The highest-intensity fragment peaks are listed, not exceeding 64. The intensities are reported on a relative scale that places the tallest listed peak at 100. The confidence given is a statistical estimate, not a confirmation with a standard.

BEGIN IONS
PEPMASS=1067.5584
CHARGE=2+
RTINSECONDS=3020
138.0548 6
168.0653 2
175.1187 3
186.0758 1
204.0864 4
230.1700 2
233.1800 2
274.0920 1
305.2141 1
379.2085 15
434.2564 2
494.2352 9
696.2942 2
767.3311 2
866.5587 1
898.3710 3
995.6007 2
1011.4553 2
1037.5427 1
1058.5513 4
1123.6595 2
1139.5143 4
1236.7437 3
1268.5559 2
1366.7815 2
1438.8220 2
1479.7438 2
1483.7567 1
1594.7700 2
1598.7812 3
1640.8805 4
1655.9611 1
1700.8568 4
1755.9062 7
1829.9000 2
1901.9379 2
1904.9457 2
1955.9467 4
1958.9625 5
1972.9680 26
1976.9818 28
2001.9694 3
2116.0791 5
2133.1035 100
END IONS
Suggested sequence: (+304.21)-EK(+304.21)EQLMASDDFGR
Probability correct: 99%
Modified residues: a TMTpro tag on the N-terminus and a TMTpro tag on K2; Explained intensity: 26%; Bonds covered: 10 of 12; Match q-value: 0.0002; Observed mass: 2133.102 Da; Residues whose order the peaks leave open: S8-D9, F11-G12
Fragment ions: {"175.1187": "y1", "305.2141": "intact tag", "379.2085": "y3", "434.2564": "b1", "494.2352": "y4", "696.2942": "y6", "767.3311": "y7", "866.5587": "b2", "898.3710": "y8", "995.6007": "b3", "1011.4553": "y9", "1058.5513": "prec-H2O++", "1123.6595": "b4", "1139.5143": "y10", "1236.7437": "b5", "1268.5559": "y11", "1438.8220": "b7", "1640.8805": "b9", "1700.8568": "y12", "1755.9062": "b10"}

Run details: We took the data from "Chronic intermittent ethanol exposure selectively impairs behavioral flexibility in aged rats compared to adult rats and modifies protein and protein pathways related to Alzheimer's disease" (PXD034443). The sample analysed here came from Rattus norvegicus. Recorded for this sample: material: hippocampus; time: aged (70 weeks old at start); tmt mix: ethanol gavage and water gavage rats; fraction: 20. The protein sample was treated with trypsin for digestion. Tandem mass spectra were obtained on Q Exactive HF.